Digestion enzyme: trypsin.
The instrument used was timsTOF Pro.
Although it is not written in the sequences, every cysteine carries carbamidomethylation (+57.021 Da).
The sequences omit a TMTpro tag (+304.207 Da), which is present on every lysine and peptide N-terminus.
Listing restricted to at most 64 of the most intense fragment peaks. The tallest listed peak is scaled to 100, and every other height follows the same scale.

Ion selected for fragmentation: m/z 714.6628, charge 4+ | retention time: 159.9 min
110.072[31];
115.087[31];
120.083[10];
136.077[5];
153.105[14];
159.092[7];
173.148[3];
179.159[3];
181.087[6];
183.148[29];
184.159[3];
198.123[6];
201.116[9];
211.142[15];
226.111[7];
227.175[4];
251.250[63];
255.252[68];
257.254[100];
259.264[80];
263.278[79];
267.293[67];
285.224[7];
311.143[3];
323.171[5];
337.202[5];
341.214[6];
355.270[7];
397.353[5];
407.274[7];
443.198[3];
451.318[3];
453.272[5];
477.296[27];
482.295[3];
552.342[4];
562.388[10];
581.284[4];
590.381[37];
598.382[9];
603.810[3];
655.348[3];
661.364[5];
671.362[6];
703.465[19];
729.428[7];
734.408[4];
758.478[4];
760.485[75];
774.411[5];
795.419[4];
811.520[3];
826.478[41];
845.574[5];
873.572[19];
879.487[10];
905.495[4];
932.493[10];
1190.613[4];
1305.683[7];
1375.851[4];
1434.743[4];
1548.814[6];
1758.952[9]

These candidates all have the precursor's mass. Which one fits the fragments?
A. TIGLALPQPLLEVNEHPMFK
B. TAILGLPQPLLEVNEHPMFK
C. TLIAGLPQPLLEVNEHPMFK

B

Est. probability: 99%
Labelled peaks: 110.072 (Imm-H), 120.083 (Imm-F), 323.171 (internal PQP), 451.318 (y1), 453.272 (internal PLLE), 477.296 (b2), 562.388 (a3), 590.381 (b3), 598.382 (y2), 603.810 (y7^2), 703.465 (b4), 729.428 (y3), 760.485 (b5), 774.411 (y10^2), 826.478 (y4), 845.574 (a6), 873.572 (b6), 879.487 (y12^2), 1305.683 (y8), 1434.743 (y9)